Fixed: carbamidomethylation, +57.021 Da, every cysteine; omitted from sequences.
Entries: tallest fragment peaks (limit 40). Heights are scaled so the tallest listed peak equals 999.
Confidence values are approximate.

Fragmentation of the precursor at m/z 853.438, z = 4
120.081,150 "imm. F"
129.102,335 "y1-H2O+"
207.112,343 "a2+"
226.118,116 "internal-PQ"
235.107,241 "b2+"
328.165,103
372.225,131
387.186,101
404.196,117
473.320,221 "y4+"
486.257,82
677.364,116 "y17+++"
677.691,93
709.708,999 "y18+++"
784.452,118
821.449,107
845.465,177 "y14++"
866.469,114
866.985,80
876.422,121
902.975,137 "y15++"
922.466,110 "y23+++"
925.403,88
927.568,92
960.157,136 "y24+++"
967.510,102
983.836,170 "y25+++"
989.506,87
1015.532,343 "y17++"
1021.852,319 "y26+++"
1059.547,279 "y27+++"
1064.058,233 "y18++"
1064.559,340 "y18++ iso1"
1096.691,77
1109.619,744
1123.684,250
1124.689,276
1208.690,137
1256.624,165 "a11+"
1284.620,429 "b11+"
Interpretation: SFLNAIMRYGMPPQDAFNSQWLVRDLRGK
Probability: 0.90
Molecular formula: C153H236N44O41S2
Bond coverage: 10 of 28
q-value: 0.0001
Source protein: Chromodomain-helicase-DNA-binding protein Mi-2 homolog isoform X1 (LOC113504594, A0A7E5WPT3)
Location: 1429-1457
Organism: Trichoplusia ni
Neutral mass: 3409.723 Da

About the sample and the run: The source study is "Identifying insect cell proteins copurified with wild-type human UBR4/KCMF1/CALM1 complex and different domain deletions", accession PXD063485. Taxon: Trichoplusia ni. The sample: strain: High Five cells; material: purified recombinant human UBR4/KCMF1/CALM1 complex with copurified insect proteins; extract: HisTrap affinity and size-exclusion purification. The protease used was trypsin. Fragment spectra were generated by HCD and measured on Orbitrap Exploris 480.